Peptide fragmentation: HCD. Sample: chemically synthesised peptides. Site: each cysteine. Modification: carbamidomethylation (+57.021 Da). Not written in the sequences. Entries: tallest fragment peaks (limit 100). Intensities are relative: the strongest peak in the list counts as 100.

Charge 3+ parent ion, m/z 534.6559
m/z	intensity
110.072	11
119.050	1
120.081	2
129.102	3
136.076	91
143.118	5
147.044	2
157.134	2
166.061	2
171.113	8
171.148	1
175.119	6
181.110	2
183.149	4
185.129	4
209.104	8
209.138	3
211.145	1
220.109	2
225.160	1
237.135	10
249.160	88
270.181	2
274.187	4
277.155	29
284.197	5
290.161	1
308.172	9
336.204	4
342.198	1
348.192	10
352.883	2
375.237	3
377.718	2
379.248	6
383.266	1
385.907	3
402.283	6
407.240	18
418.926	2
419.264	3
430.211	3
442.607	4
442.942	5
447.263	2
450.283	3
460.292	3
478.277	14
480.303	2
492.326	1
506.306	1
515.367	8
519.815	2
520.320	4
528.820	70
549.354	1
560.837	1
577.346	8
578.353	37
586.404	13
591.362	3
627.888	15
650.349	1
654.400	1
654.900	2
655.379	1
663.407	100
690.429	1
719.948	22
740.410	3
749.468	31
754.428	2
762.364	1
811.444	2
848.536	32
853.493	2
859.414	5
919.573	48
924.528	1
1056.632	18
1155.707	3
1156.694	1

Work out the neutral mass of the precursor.
By the relation M = (m/z − 1.00728) × 3, M is 1600.946 Da.

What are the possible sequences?
YLAVVHAVYALKVR
Confidence: 0.99

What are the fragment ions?
- 663.407: y12++
- 136.076: immonium Y
- 249.160: a2
- 528.820: y9++
- 919.573: y8
- 578.353: y10++
- 848.536: y7
- 749.468: y6
- 277.155: b2
- 719.948: y13++
- 1056.632: y9
- 407.240: int(AVVH)
- 627.888: y11++
- 586.404: y5
- 110.072: immonium H
- 348.192: b3
- 237.135: int(VH)
- 308.172: int(VHA)
- 515.367: y4
- 209.104: int(HA)
- 171.113: int(AV)
- 175.119: y1
- 402.283: y3
- 284.197: int(LAV)
- 442.942: y12+++ M+1
- 143.118: int(AV-CO)
- 442.607: y12+++
- 185.129: int(LA)
- 336.204: int(VVH)
- 274.187: y2
- 419.264: a4
- 1155.707: y10
- 460.292: y8++
- 209.138: int(VH-CO)
- 375.237: y6++
- 654.900: y12-NH3++
- 754.428: b7
- 157.134: int(LA-CO)
- 853.493: b8
- 418.926: y11+++
- 480.303: y13+++
- 270.181: int(AVV)
- 447.263: b4
- 181.110: int(HA-CO)
- 377.718: b7++
- 342.198: b6++
- 383.266: int(LAVV)